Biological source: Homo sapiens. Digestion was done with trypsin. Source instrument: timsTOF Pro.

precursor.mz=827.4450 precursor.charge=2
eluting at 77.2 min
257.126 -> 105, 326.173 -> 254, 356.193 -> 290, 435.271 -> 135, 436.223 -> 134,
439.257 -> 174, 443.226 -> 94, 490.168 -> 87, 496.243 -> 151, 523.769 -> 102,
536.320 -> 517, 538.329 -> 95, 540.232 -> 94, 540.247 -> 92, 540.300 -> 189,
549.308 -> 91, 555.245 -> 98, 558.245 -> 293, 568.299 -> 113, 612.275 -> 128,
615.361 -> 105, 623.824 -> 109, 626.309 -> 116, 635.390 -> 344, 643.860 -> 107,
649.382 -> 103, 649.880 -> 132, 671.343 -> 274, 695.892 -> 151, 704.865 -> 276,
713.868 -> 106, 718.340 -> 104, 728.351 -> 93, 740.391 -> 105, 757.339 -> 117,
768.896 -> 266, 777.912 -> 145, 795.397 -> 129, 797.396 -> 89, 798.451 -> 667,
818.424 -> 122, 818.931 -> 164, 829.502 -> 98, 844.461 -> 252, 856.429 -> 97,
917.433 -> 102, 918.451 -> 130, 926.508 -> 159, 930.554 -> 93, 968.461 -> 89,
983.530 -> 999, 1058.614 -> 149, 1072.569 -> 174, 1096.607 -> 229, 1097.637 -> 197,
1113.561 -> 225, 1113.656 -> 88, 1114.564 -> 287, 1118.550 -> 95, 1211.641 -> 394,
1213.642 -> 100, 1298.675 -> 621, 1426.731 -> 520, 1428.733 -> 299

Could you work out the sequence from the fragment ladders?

Since the precursor at m/z 827.4450 has charge 2+, its neutral mass is 1652.875 Da.

y series, read from the C-terminus, starting from water plus a proton (19.018):
y(n) 435.271: +416.253 = a stretch that the mass alone does not identify
y(n) 536.320: +101.049 = T
y(n) 635.390: +99.070 = V
y(n) 798.451: +163.061 = Y
y(n) 926.508: +128.057 = Q
y(n) 983.530: +57.022 = G
y(n) 1096.607: +113.077 = L/I
y(n) 1211.641: +115.034 = D
y(n) 1298.675: +87.034 = S
y(n) 1426.731: +128.056 = Q
Between the last y ion and the whole peptide (MH+): 227.15 = a gap (could be A + R, or K + V, in either order)

Take a proton (1.007) as the start and read the b series from the N-terminus:
b(n) 356.193: +355.186 = a stretch that the mass alone does not identify
b(n) 443.226: +87.033 = S
b(n) 558.245: +115.019 = D
b(n) 671.343: +113.098 = L/I
b(n) 728.351: +57.008 = G
b(n) 856.429: +128.078 = Q
b(n) 1118.550: +262.121 = a gap (could be V + Y, in either order)

These singly charged ions give only part of the sequence: [227.15 Da]QSDLGQYVT[416.253 Da]. Any L could be I.

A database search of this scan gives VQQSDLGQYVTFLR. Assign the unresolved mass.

227.15 = VQ (calculated 227.127)
416.253 = FLR (calculated 416.254)
Calculated mass 1652.852 Da; observed 1652.875 Da.

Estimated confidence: 99%
Assignments: {"int QQ": 257.13, "b3": 356.19, "y3": 435.27, "b4": 443.23, "y4": 536.32, "b5-H2O": 540.25, "y9-NH3++": 540.30, "b5": 558.25, "y5": 635.39, "b6": 671.34, "y12-H2O++": 704.87, "y12++": 713.87, "b7": 728.35, "y13-H2O++": 768.90, "y13++": 777.91, "y6": 798.45, "precursor-H2O++": 818.42, "precursor-NH3++": 818.93, "b8": 856.43, "y7": 926.51, "y8": 983.53, "y9": 1096.61, "b10": 1118.55, "y10": 1211.64, "y11": 1298.68, "y12": 1426.73}